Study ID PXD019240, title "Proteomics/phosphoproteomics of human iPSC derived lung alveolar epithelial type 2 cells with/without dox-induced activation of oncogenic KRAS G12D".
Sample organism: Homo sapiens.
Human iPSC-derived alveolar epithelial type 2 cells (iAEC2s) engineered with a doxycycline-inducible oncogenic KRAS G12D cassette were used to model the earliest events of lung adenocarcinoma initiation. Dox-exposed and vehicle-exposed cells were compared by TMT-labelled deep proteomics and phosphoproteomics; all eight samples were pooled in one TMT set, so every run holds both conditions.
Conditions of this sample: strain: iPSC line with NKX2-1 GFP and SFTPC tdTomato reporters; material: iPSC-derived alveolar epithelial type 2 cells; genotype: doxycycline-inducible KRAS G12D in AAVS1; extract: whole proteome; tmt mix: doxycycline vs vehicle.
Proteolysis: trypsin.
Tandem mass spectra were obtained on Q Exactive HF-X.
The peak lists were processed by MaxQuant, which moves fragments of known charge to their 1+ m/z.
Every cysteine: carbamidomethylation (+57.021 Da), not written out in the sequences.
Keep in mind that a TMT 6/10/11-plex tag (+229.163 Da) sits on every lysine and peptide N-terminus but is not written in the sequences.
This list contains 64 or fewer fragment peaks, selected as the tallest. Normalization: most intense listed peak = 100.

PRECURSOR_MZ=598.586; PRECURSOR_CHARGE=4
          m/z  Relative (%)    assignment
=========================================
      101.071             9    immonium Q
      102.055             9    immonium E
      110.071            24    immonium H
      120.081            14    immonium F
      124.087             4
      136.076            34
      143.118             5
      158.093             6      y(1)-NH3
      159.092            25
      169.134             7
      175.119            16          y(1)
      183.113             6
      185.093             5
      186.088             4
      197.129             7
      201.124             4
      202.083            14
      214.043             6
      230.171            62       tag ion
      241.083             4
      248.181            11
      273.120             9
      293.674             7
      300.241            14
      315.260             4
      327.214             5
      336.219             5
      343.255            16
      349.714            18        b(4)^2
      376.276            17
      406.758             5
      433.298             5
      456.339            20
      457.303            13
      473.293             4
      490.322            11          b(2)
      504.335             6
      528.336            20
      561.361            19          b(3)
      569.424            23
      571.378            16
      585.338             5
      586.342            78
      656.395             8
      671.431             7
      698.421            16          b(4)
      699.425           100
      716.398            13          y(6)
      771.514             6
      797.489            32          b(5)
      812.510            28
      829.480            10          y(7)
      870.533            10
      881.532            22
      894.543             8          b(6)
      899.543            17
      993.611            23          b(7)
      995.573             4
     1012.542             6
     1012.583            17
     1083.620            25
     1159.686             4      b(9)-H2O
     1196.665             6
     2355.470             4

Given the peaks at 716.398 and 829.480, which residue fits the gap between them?
They sit 113.082 apart, and that matches leucine or isoleucine (L/I) (residue mass 113.084).

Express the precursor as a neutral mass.
The calculation (m/z − 1.00728) × 4 returns 2390.315 Da.

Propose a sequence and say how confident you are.
FIAHVPVPSQQEIEEALVR (near certain, 98%)

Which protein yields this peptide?
Pre-mRNA-splicing factor ISY1 homolog (ISY1, Q9ULR0), residues 239 to 257.

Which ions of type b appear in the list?
b2, b3, b4, b5, b6 and b7.